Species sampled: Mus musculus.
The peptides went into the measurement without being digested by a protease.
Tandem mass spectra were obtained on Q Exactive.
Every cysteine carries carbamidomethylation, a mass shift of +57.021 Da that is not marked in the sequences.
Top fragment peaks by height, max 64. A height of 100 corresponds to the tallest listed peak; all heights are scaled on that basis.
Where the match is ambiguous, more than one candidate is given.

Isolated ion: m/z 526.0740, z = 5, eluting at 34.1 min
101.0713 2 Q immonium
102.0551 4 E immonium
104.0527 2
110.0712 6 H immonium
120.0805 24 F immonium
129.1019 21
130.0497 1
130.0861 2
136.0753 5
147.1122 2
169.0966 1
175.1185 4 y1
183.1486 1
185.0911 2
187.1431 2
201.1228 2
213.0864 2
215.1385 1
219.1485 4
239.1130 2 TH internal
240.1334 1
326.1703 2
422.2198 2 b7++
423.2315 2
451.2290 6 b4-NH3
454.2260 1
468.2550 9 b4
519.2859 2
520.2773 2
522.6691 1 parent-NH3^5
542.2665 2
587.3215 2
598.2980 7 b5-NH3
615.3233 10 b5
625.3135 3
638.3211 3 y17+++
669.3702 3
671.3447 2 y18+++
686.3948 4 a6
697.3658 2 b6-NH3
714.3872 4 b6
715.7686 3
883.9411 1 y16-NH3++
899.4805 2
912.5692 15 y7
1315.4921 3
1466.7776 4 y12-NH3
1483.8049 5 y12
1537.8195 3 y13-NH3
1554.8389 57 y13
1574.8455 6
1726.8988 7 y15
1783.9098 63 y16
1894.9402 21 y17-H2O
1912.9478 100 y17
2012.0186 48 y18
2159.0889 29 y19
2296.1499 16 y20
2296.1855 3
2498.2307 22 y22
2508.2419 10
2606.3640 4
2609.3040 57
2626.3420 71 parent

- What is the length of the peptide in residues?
  The peptide has 23 residues.

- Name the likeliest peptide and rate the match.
  KTTHFVEGGDAGNREDQINRLIR (0.99)

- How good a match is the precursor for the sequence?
  From the calculated m/z, 526.0747, an error of -1.3 ppm follows.

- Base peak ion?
  The ion y17 gives the peak at m/z 1912.9478; it corresponds to the last 17 residues (EGGDAGNREDQINRLIR), charge 1+.